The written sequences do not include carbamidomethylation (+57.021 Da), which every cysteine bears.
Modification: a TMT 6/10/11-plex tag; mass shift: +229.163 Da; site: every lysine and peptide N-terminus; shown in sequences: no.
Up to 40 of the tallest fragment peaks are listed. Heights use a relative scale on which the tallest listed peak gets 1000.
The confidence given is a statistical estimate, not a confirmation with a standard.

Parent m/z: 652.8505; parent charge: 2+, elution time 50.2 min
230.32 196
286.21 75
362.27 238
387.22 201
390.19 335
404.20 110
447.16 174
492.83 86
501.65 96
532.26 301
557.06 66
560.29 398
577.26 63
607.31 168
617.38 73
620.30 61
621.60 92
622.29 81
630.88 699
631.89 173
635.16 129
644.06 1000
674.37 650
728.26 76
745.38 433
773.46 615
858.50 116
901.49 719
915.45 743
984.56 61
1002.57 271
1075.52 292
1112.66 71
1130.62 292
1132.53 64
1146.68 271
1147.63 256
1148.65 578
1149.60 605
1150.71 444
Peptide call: CGINVQTQR (near certain)
PTMs: only the fixed ones; Formula: C50[13C]4H94N17[15N]O17S; Precursor mass error: -0.4 ppm; Share of listed intensity explained: 60%; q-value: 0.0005; Source protein: Ubiquitin carboxyl-terminal hydrolase (PAPYR_1469, A0ABQ8UTS0); Protein positions: 272-280; Species: Paratrimastix pyriformis; Neutral mass: 1303.686 Da; Residues the ladder does not order: none
Peak labels:
230.32 196 unassigned
286.21 75 y2-NH3
362.27 238 a1
387.22 201 y3-NH3
390.19 335 b1
404.20 110 y3
447.16 174 b2
492.83 86 unassigned
501.65 96 unassigned
532.26 301 y4
557.06 66 unassigned
560.29 398 b3
577.26 63 unassigned
607.31 168 unassigned
617.38 73 unassigned
620.30 61 unassigned
621.60 92 unassigned
622.29 81 unassigned
630.88 699 unassigned
631.89 173 unassigned
635.16 129 unassigned
644.06 1000 p-H2O++
674.37 650 b4
728.26 76 y6-NH3
745.38 433 y6
773.46 615 b5
858.50 116 y7
901.49 719 b6
915.45 743 y8
984.56 61 b7-H2O
1002.57 271 b7
1075.52 292 unassigned
1112.66 71 b8-H2O
1130.62 292 b8
1132.53 64 unassigned
1146.68 271 unassigned
1147.63 256 unassigned
1148.65 578 unassigned
1149.60 605 unassigned
1150.71 444 unassigned

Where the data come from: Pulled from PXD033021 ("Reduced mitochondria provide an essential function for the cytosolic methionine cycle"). Sample species: Paratrimastix pyriformis. Conditions of this sample: material: cells; tmt channels: differential centrifugation subcellular fractions (LOPIT). Digestion protease: trypsin. Setup: Orbitrap Fusion, CID. Expect fragment mass errors of up to 0.5 m/z.